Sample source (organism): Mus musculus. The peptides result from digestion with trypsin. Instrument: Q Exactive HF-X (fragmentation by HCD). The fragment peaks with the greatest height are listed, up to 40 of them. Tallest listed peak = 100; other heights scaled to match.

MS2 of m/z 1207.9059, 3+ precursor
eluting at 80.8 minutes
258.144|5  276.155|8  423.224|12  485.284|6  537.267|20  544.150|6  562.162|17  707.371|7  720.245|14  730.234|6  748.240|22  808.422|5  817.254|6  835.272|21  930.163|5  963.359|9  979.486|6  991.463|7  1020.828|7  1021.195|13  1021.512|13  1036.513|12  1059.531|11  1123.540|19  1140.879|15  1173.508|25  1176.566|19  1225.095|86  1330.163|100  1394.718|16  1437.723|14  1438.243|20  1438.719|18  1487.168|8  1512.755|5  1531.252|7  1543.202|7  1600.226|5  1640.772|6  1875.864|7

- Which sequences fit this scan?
  - SDEDDWSKPLPPSERLEQELFSGGNTGINFEK, probability 99%

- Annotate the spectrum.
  {"y24++": 1330.163, "y22++": 1225.095, "b10": 1173.508, "b6": 748.240, "b7": 835.272, "y4": 537.267, "b20++": 1176.566, "y11": 1123.540, "b5": 562.162, "y26++": 1437.723, "a6": 720.245, "y3": 423.224, "y10": 1036.513, "b8": 963.359, "y2": 276.155, "y6": 707.371, "b17++": 991.463, "b28++": 1543.202, "b6-H2O": 730.234, "y9": 979.486, "b7-H2O": 817.254, "b5-H2O": 544.150, "y15": 1640.772, "y2-H2O": 258.144, "y14": 1512.755, "y7": 808.422, "b29++": 1600.226}

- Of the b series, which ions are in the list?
  b5, b6, b7, b8, b10, b17, b20, b28 and b29.

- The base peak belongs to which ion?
  m/z 1330.163 is labelled y24++, which refers to the last 24 residues (PLPPSERLEQELFSGGNTGINFEK), charge 2+.

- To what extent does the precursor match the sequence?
  Theoretical m/z = 1207.9042, thus error = +1.4 ppm.